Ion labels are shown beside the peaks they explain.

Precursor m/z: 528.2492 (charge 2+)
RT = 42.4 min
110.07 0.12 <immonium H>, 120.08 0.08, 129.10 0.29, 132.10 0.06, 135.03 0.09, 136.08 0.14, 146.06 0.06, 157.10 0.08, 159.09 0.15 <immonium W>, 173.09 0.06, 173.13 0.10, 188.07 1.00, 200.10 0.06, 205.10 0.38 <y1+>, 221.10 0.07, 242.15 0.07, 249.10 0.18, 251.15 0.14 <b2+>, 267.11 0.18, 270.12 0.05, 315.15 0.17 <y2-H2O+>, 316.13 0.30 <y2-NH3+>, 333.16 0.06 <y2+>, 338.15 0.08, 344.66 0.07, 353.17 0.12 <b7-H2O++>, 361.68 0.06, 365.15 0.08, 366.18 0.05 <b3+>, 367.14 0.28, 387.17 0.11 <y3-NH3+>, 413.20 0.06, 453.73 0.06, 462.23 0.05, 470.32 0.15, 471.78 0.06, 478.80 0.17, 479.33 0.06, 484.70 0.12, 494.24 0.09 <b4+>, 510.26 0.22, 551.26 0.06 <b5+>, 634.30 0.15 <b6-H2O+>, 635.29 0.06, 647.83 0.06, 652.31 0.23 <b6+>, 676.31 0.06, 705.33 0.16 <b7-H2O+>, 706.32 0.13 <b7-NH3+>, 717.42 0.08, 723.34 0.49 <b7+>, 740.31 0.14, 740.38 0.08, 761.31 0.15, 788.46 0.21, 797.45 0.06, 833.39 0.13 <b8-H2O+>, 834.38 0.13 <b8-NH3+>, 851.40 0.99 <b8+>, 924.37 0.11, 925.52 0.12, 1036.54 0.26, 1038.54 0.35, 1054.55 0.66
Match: LHDQGTAQW
Probability correct: 99%
Calculated monoisotopic mass: 1054.4832 Da
Share of listed intensity explained: 39%
Cleavages seen: 7 of 8
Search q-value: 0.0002
Residues the ladder does not order: L1-H2

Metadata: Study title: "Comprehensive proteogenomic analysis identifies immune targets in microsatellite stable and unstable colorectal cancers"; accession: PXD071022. Species sampled: Homo sapiens. Conditions of this sample: material: primary tumor tissue (colon); clinical group: colorectal adenocarcinoma; extract: HLA class I peptides (W6/32 immunoprecipitation). Digestion: none; peptides measured without protease treatment. The experiment used Orbitrap Ascend as its mass spectrometer.